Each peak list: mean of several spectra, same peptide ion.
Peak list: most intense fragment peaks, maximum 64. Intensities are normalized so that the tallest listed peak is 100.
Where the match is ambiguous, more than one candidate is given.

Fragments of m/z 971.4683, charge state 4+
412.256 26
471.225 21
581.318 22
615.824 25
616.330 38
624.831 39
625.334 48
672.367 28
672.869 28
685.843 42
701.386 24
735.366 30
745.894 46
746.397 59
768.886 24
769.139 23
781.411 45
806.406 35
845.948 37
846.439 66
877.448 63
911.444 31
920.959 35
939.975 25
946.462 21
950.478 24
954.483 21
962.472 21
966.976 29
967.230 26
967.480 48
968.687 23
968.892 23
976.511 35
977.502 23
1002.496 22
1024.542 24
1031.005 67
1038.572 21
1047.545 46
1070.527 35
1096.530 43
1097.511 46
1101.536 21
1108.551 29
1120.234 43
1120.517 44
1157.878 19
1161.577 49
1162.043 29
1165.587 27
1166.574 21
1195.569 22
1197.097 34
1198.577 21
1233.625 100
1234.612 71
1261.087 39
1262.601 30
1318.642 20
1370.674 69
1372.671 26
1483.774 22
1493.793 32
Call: ALLNLGHTFGHSIEAEMGYGN(+0.98)WLHGEAVAAGMVMAAR
Confidence: 0.85
Modified residues: deamidation on N21
Chemical formula: C171H260N48O50S3
Calculated mass: 3881.8440 Da
Intensity explained: 56%
What each peak is: 412.256 b4, 581.318 b11 2+, 615.824 b12-H2O 2+, 616.330 b12-NH3 2+, 624.831 b12 2+, 625.334 b12 2+ iso1, 672.367 b13-H2O 2+, 672.869 b13-NH3 2+, 685.843 y14 2+, 735.366 y7, 745.894 b14 2+, 746.397 b14 2+ iso1, 781.411 b15 2+, 806.406 y8, 845.948 b16 2+, 846.439 b16 2+ iso1, 877.448 y9, 911.444 b17 2+, 939.975 b18 2+, 966.976 precursor-H2O 4+, 967.230 precursor-NH3 4+, 967.480 precursor-NH3 4+ iso1, 976.511 y10, 977.502 y10 iso1, 1024.542 b10, 1047.545 y11, 1157.878 y33 3+, 1233.625 y13, 1234.612 y13 iso1, 1370.674 y14, 1483.774 y15

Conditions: This one is from Escherichia coli. Peptide fragmentation: HCD.